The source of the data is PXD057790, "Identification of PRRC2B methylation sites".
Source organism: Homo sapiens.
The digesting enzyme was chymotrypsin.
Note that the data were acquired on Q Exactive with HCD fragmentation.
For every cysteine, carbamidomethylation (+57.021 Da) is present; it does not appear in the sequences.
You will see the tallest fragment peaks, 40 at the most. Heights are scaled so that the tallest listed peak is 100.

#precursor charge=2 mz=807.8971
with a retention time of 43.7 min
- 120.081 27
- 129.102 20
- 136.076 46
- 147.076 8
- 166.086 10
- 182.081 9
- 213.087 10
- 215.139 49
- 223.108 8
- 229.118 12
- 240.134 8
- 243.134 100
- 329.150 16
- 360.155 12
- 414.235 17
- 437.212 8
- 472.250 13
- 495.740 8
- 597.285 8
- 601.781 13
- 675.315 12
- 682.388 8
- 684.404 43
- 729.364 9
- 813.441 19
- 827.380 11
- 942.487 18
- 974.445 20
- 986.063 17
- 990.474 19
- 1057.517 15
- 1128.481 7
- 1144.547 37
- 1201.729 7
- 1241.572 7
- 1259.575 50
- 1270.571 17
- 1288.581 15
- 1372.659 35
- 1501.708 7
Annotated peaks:
215.14 a2
229.12 internal ID
243.13 b2
684.40 y6
813.44 y7
942.49 y8
1057.52 y9
1144.55 y10
1241.57 b11
1259.58 y11
1372.66 y12
1501.71 y13
Plausible peptides: {"IEIDSDEEPRGELL": "99%"}
PTMs: none; Matched intensity: 51%; Protein match: Protein SDA1 homolog (SDAD1, Q9NVU7); Residues: 581-594; Organism: Homo sapiens